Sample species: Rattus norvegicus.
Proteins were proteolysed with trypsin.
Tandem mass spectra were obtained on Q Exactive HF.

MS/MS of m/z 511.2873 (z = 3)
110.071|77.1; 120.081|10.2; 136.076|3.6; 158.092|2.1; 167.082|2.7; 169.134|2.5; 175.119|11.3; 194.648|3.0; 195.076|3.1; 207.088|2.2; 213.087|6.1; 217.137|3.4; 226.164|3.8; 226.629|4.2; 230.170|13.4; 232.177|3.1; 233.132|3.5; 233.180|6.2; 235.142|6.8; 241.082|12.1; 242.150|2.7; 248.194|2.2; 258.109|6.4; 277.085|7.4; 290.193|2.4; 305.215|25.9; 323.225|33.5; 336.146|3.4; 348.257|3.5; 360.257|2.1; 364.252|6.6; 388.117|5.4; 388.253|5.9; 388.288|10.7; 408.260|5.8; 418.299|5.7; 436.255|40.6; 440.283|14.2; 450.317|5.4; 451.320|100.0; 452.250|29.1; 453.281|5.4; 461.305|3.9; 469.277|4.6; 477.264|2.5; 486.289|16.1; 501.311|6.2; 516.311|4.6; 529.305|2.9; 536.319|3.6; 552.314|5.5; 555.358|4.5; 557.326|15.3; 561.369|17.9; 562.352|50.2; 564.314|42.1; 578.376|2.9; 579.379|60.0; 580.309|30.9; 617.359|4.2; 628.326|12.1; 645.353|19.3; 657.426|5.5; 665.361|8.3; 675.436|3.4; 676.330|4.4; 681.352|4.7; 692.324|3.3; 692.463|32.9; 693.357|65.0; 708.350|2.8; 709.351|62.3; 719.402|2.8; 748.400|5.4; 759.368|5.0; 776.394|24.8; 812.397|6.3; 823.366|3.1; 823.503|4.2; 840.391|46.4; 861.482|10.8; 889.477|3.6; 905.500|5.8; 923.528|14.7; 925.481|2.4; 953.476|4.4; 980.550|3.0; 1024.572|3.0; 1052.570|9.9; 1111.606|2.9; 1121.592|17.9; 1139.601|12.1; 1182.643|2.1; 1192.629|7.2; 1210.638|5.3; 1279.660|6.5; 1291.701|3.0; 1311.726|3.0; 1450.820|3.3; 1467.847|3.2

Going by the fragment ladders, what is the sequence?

From precursor m/z 511.2873 and charge 3+, the neutral mass comes to 1530.840 Da.

y ions, from the C-terminus, starting at water plus a proton (19.018):
y1 451.320: +432.302 = K(+304.21)
y2 579.379: +128.059 = Q
y3 692.463: +113.084 = L/I
y4 823.503: +131.040 = M
Interval from the last y ion to the full peptide (MH+): 708.34 = a gap of unknown composition

b ions: N-terminus first, starting mass one proton (1.007):
b1 452.250: +451.243 = M(+15.99) with the terminal +304.21
b2 580.309: +128.059 = Q
b3 709.351: +129.042 = E
b4 840.391: +131.040 = M
b5 953.476: +113.085 = L/I
Spacing between the final b ion and MH+ minus water: 560.36 = possibly K(+304.21) + Q

The peptide in the match is (tmtpro)-M(ox)QEMLQK(tmtpro), at 1530.840 Da by calculation. These steps cannot tell L from I.

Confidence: high
Peak annotations: y1++ 226.16; y2++ 290.19; tag ion 305.22; y1 451.32; b1 452.25; b2-CH4SO 516.31; a2 552.31; y2-H2O 561.37; y2-NH3 562.35; y2 579.38; b2 580.31; b3-CH4SO 645.35; y3-NH3 675.44; a3 681.35; b3-NH3 692.32; y3 692.46; b3 709.35; b4-CH4SO 776.39; a4 812.40; b4-NH3 823.37; y4 823.50; b4 840.39; b5-CH4SO 889.48; a5 925.48; b5 953.48